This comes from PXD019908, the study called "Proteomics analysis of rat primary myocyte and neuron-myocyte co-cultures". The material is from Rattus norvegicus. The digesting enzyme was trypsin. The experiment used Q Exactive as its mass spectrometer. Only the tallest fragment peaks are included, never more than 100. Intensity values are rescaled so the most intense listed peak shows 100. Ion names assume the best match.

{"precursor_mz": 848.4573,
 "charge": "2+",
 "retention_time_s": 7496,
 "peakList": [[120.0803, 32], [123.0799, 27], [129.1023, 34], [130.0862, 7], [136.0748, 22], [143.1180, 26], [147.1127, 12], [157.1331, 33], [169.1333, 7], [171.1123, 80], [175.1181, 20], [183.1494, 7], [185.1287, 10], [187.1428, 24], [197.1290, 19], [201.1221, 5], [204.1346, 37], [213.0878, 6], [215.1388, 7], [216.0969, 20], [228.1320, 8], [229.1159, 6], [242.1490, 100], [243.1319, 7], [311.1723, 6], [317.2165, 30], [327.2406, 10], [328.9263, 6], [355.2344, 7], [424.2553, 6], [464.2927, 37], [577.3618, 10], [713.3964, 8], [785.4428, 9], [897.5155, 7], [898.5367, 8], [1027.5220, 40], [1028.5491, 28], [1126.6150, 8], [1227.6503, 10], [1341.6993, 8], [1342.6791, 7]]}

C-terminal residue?
The residue is lysine (K).

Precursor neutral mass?
Subtract 1.00728 from the m/z and multiply the result by 2: 1694.900 Da.

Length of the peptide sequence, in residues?
16 residues in total.

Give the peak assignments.
147.1127 -> y1 +K, 204.1346 -> y2 +G, 317.2165 -> y3 +L, 464.2927 -> y4 +F, 577.3618 -> y5 +L, 1027.5220 -> y9, 1126.6150 -> y10 +V, 1227.6503 -> y11 +T, 1341.6993 -> y12 +N, 171.1123 -> b2 +VA, 242.1490 -> b3 +A, 355.2344 -> b4 +I, 129.1023 -> y1-18, 130.0862 -> y1-17, 143.1180 -> a2, 327.2406 -> a4, 157.1331 -> int AI-28, 185.1287 -> int AI, 201.1221 -> int TV, 216.0969 -> int NT, 228.1320 -> int IN, 120.0803 -> imm. F

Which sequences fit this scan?
VAAINTVGDFMLFLGK, secure

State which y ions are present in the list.
y1, y2, y3, y4, y5, y9, y10, y11 and y12.

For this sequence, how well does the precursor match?
Against the calculated m/z of 848.4606, the error is -3.8 ppm.

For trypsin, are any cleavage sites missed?
There are none.

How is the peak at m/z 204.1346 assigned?
m/z 204.1346: y2, the last 2 residues (GK), charge 1+.